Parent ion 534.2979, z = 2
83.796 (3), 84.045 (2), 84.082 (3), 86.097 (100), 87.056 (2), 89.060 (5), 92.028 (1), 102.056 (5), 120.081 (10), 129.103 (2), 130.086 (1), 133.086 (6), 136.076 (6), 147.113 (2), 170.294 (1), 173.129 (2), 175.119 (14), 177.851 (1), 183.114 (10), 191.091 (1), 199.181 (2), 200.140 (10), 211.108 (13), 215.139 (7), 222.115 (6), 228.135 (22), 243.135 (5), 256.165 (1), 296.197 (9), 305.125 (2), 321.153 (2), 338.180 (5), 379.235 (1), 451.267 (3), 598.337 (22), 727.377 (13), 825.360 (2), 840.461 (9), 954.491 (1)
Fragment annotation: immonium E-H2O at 84.05, immonium L/I at 86.10, immonium N at 87.06, immonium E at 102.06, immonium F at 120.08, immonium Y at 136.08, y1 at 175.12, a2 at 200.14, b2-NH3 at 211.11, int. LE-CO at 215.14, b2 at 228.14, int. LE at 243.14, y2-NH3 at 321.15, y2 at 338.18, y3 at 451.27, y4 at 598.34, y5 at 727.38, y6 at 840.46, y7 at 954.49
Sequences that fit: {"LNLEFLYR": "firm"}
PTMs: none; Theoretical neutral mass: 1066.5811 Da; Error: +0.1 ppm; Explained intensity: 80%; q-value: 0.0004; Protein: 26S proteasome regulatory subunit RPN2 (SMACR_08623, A0A8S8ZDR2); Order not fixed by the main ion series: none

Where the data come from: The sample material stems from Sordaria macrospora. Proximity labeling (BioID) with a smaller miniTurboID biotin ligase was tested in the filamentous fungus Sordaria macrospora, using the STRIPAK interactor SCI1 as bait. Strains expressing SCI1-TurboID, SCI1-miniTurboID (complementing a sci1 deletion) or free TurboID (control) were grown in three biological replicates, and biotinylated proteins were enriched and identified by label-free LC-MS. Recorded for this sample: material: mycelium, biotin affinity-enriched proteins; medium: Biomalt maize medium. Cleavage enzyme: trypsin. Instrument | Q Exactive HF. Multiply charged fragments may be listed at their singly charged m/z, since the data were charge-deconvoluted.